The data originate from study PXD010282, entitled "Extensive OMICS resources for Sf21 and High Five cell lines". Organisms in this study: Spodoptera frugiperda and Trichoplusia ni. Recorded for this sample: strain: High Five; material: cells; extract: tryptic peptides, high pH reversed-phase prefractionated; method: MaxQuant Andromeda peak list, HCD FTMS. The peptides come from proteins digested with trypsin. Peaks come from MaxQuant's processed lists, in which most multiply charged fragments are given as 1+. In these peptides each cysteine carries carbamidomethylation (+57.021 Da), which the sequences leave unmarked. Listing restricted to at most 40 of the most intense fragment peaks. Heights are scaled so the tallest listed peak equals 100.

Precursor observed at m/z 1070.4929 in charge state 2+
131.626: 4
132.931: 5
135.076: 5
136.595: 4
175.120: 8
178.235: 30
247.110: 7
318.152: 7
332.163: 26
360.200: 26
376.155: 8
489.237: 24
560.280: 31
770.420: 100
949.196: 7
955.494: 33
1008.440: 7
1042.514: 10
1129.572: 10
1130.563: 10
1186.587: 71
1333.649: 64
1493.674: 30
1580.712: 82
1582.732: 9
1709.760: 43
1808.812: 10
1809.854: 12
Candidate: IAM(+15.99)VESCFGSSGQPLAEQGR
Estimated confidence: firm
Competing matches: none
Modifications: oxidation on M3; Chemical formula: C88H142N26O32S2; Precursor error: -0.6 ppm; Explained intensity: 86%; Cleavages seen: 14 of 19
Annotated peaks:
| m/z | ion |
|---|---|
| 175.120 | y1 |
| 247.110 | int M(+15.99)V |
| 318.152 | int AM(+15.99)V |
| 332.163 | b3 |
| 360.200 | y3 |
| 376.155 | int M(+15.99)VE |
| 489.237 | y4 |
| 560.280 | b5 |
| 770.420 | y7 |
| 955.494 | y9 |
| 1042.514 | y10 |
| 1129.572 | y11 |
| 1186.587 | y12 |
| 1333.649 | y13 |
| 1493.674 | y14 |
| 1580.712 | b15 |
| 1709.760 | y16 |
| 1808.812 | y17 |